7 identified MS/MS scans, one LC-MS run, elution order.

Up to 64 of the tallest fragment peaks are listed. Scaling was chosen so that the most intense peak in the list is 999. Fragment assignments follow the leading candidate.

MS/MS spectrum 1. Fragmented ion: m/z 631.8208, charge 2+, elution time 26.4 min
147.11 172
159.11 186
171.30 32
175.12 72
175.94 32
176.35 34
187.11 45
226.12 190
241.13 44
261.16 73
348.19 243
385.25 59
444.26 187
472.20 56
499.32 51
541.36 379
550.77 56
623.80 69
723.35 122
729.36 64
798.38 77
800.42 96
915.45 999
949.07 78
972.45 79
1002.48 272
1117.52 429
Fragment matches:
y1: 147.11
a2: 159.11
b2: 187.11
y2: 261.16
y3: 348.19
b4: 444.26
internal-PSTAD: 472.20
b8: 800.42
b9: 915.45
b10: 1002.48
Interpretation: SVTRPSTADSNK (0.99)
Modified residues: none
Explained intensity: 56%
Measured neutral mass: 1261.627 Da
Order not shown by the fragments: S1-V2, T3-R4, P5-A8

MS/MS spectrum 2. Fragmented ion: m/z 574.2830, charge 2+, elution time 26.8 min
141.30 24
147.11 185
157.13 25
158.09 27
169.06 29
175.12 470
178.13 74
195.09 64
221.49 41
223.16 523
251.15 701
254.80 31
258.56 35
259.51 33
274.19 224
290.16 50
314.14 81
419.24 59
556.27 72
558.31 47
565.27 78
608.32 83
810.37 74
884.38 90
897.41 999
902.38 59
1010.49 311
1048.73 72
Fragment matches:
y1: 147.11
a2: 223.16
b2: 251.15
b6++: 314.14
y6: 608.32
y8: 810.37
b9-H2O: 884.38
y9: 897.41
b9: 902.38
y10: 1010.49
Interpretation: HLSSDSTSSVK (0.99)
Modified residues: none
Explained intensity: 68%
Measured neutral mass: 1146.551 Da
Order not shown by the fragments: S4-D5, T7-S9

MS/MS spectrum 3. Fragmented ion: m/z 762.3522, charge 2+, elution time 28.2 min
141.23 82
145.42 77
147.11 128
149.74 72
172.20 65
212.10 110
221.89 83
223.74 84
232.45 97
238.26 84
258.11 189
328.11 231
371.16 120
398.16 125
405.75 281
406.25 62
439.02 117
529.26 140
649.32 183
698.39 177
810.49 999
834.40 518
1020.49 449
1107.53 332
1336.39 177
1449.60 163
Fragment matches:
y1: 147.11
b2: 258.11
b3-NH3: 328.11
y6: 649.32
y8: 834.40
y10: 1020.49
y11: 1107.53
Interpretation: QESASSVNANTDATK via the M+1 peak (0.90)
Modified residues: none
Explained intensity: 39%
Measured neutral mass: 1522.690 Da (M+1 peak)
Order not shown by the fragments: Q1-E2, S3-A4, S6-V7, N8-A9, N10-T14

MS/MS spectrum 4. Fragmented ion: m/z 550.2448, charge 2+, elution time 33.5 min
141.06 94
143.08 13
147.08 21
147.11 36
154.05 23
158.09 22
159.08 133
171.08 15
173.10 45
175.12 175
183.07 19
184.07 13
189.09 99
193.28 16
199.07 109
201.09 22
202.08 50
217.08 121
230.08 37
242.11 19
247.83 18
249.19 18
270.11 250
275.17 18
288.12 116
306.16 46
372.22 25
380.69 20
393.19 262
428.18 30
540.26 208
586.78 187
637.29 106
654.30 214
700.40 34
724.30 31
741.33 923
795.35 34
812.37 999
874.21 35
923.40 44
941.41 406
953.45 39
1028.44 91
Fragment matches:
b2-H2O: 141.06
y1-NH3: 158.09
b2: 159.08
y1: 175.12
internal-EA-H2O: 183.07
internal-SN-H2O: 184.07
internal-SE-CO: 189.09
internal-SE-H2O: 199.07
internal-EA: 201.09
internal-SN: 202.08
internal-SE: 217.08
b3-H2O: 270.11
b3: 288.12
y2: 306.16
y3: 393.19
b5-H2O: 428.18
y4: 540.26
y5: 654.30
y6-NH3: 724.30
y6: 741.33
y7-NH3: 795.35
y7: 812.37
y8-H2O: 923.40
y8: 941.41
y9: 1028.44
Interpretation: ASEASNFSMR (0.99)
Modified residues: none
Explained intensity: 86%
Source protein: Probable alpha,alpha-trehalose-phosphate synthase [UDP-forming] 7 (TPS7, Q9LMI0)
Measured neutral mass: 1098.475 Da
Order not shown by the fragments: none

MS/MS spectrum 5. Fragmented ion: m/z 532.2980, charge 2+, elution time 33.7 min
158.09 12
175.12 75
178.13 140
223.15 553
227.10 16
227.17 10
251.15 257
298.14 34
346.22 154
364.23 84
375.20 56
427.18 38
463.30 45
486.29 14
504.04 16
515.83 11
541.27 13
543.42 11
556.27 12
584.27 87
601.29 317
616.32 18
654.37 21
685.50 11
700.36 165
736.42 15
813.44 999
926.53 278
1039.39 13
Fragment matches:
y1-NH3: 158.09
y1: 175.12
a2: 223.15
internal-PE: 227.10
internal-IL: 227.17
b2: 251.15
internal-PEA: 298.14
b3-H2O: 346.22
b3: 364.23
y3: 375.20
internal-PEAE: 427.18
b4: 463.30
y5-NH3: 584.27
y5: 601.29
y6: 700.36
y7: 813.44
y8: 926.53
Interpretation: HILVPEAER (0.99)
Modified residues: none
Explained intensity: 91%
Measured neutral mass: 1062.581 Da
Order not shown by the fragments: P5-E6, A7-E8

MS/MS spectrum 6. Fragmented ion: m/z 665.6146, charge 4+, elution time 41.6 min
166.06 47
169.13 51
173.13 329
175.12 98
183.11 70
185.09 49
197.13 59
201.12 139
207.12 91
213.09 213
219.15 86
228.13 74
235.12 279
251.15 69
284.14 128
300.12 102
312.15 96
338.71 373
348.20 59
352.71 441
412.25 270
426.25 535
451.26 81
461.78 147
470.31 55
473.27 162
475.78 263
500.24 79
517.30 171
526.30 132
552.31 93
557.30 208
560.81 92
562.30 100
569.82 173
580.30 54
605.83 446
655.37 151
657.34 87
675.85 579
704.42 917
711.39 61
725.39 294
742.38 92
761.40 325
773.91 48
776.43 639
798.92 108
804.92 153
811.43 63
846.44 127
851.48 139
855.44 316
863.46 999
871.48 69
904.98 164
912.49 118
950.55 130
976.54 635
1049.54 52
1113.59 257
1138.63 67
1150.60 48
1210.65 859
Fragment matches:
internal-VP-CO: 169.13
a2: 173.13
y1: 175.12
b2-H2O: 183.11
internal-SP: 185.09
internal-VP: 197.13
b2: 201.12
internal-PH-CO: 207.12
internal-PD: 213.09
internal-PH: 235.12
internal-HL: 251.15
internal-SPD: 300.12
internal-PDV: 312.15
internal-PHL: 348.20
b6++: 352.71
b7++: 426.25
y3: 451.26
b4: 470.31
b8++: 475.78
b9-H2O++: 517.30
b9++: 526.30
y9++: 557.30
b10-H2O++: 560.81
y4-H2O: 562.30
b10++: 569.82
y4: 580.30
y10++: 605.83
y11++: 655.37
b12++: 675.85
b6: 704.42
b13++: 725.39
y13++: 761.40
b14++: 773.91
y6: 776.43
y14++: 804.92
y7-NH3: 846.44
b7: 851.48
y15++: 855.44
y7: 863.46
y16++: 904.98
b8: 950.55
y8: 976.54
y9: 1113.59
b10: 1138.63
y10: 1210.65
Interpretation: SLVR[+14.0157]PHFVTSPDVPHLSPVEIYR (0.85)
Modified residues: methylation on R4
Explained intensity: 84%
Measured neutral mass: 2658.429 Da
Order not shown by the fragments: S1-L2, V3-R4, P5-H6, P11-D12, P18-V19, I21-Y22

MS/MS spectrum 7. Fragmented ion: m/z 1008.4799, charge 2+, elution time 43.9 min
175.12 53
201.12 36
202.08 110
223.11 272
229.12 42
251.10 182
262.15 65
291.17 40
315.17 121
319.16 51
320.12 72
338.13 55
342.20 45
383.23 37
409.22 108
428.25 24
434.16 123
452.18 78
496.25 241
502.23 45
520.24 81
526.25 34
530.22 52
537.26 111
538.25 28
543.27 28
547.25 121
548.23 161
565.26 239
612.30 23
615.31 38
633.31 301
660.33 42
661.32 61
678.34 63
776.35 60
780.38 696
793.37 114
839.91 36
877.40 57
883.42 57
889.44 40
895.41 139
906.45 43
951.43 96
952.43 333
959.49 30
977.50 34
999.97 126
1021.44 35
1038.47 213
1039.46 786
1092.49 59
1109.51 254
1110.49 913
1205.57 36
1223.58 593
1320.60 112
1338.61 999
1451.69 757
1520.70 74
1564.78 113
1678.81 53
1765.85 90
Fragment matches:
y1: 175.12
internal-LD-CO: 201.12
internal-SN: 202.08
a2: 223.11
internal-LD: 229.12
b2: 251.10
y2: 262.15
internal-SNL: 315.17
b3-H2O: 320.12
b3: 338.13
internal-LLD: 342.20
y3: 409.22
internal-SNLL: 428.25
b4-H2O: 434.16
b4: 452.18
y4: 496.25
a5: 537.26
b5-H2O: 547.25
b5-NH3: 548.23
b5: 565.26
y11++: 612.30
y5: 633.31
b6-H2O: 660.33
b6-NH3: 661.32
b6: 678.34
b7-NH3: 776.35
y6: 780.38
b7: 793.37
y15++: 839.91
y7-H2O: 877.40
y16++: 883.42
b8-NH3: 889.44
y7: 895.41
b8: 906.45
y8: 952.43
b9-H2O: 959.49
b9: 977.50
precursor-NH3++: 999.97
y9-H2O: 1021.44
y9: 1039.46
y10-H2O: 1092.49
y10: 1110.49
y11-H2O: 1205.57
y11: 1223.58
y12-H2O: 1320.60
y12: 1338.61
y13: 1451.69
b14: 1520.70
y14: 1564.78
y15: 1678.81
y16: 1765.85
Interpretation: SYSNLLDLASGN[+0.9840]FHSFSR (0.99)
Modified residues: deamidation on N12
Explained intensity: 90%
Source protein: Alpha,alpha-trehalose-phosphate synthase [UDP-forming] 5 (TPS5, O23617)
Measured neutral mass: 2014.945 Da
Order not shown by the fragments: S1-Y2

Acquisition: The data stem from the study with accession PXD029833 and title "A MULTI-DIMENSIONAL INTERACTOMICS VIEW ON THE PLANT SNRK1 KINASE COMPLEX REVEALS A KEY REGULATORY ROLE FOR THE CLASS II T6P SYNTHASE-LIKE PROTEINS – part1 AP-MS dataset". Sample source (organism): Arabidopsis thaliana. GSrhino tag affinity purification on IgG magnetic beads from total protein extracts (some with DSP cross-linking or digitonin, or TAP), on-bead or in-solution Trypsin/Lys-C digestion, label-free LC-MS/MS on LTQ Orbitrap Velos or Q Exactive. Proteins were digested with trypsin.